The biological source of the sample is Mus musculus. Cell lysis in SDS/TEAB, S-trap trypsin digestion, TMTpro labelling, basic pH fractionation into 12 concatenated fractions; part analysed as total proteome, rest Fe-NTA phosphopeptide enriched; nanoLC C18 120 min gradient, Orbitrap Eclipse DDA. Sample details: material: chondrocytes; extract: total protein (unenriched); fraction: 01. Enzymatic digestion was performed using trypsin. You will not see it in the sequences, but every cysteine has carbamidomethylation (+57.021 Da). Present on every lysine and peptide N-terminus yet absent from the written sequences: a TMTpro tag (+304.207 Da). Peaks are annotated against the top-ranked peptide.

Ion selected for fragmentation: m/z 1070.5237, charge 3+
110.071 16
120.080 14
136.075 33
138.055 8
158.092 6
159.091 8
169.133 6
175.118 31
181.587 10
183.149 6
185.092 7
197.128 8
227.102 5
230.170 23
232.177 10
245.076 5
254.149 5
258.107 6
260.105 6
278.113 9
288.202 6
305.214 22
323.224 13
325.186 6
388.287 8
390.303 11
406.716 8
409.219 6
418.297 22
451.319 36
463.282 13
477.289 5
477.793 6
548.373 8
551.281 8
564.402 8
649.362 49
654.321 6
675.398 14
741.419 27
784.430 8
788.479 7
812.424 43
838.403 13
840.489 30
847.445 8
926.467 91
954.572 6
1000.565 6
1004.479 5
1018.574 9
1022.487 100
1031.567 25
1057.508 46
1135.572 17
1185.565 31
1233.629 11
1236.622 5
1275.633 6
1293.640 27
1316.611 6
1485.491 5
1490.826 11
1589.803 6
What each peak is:
immonium F 120.08
immonium Y 136.08
y1-17 158.09
immonium W 159.09
y1 175.12
int(PS) 185.09
int(MQ) 260.11
int(YN) 278.11
whole tag 305.21
y3 409.22
b2 463.28
b3 649.36
y6 654.32
a4 784.43
b4 812.42
y8 838.40
b5 926.47
y10-18 1004.48
y10 1022.49
b6 1057.51
y11 1135.57
b7 1185.57
y12 1236.62
y13-18 1275.63
y13 1293.64
b8 1316.61
Call: GTWYNMQMVSVDSLGTLPSPSSASSFR
Confidence: confident
Modified residues: only the fixed ones | Formula: C134[13C]7H218N34[15N]2O45S2 | Error: -0.0 ppm | Intensity explained: 59% | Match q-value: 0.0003 | Source protein: Lysosomal alpha-glucosidase (Gaa, P70699) | Species: Mus musculus | Observed mass: 3208.549 Da | Residues the ladder does not order: G1-T2, V9-L14, P18-S19, P20-S21, S22-S24, S25-F26